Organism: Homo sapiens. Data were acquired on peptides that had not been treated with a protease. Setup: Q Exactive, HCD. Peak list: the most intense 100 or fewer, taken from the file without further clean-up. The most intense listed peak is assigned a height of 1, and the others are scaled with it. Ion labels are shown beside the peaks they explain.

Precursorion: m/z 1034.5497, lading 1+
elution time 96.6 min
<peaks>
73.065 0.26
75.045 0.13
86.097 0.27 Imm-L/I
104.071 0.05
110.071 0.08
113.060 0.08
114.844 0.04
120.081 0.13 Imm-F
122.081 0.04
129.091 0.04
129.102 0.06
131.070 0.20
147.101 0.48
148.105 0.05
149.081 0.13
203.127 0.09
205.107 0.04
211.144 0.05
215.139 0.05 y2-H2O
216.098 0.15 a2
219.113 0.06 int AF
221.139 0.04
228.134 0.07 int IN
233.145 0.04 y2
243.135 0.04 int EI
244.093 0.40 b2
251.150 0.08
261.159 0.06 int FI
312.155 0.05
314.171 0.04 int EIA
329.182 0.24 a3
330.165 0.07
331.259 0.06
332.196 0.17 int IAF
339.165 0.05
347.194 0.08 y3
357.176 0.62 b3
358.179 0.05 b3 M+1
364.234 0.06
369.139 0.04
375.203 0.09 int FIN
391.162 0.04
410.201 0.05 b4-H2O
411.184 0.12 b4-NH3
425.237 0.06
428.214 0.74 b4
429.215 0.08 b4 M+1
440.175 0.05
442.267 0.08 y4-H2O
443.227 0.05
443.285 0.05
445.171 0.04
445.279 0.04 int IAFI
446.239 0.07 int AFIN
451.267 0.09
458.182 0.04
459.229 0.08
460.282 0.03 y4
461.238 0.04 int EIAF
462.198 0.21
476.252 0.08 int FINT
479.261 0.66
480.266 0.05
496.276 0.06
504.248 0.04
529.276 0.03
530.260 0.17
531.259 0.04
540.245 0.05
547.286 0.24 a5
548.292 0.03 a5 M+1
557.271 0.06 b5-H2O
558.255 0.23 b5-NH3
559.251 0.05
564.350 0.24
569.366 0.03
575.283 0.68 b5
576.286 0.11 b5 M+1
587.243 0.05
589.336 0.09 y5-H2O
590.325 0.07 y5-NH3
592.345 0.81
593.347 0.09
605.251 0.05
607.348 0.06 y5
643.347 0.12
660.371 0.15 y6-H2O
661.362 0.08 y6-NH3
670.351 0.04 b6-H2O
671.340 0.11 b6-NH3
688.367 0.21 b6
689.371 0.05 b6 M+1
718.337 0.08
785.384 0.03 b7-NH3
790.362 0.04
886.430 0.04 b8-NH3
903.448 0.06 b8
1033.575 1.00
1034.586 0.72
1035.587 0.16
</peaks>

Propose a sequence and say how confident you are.
NEIAFINTL
Est. probability: 99%

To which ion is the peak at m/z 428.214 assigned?
The peak at m/z 428.214 is b4: the first 4 residues (NEIA), charge 1+.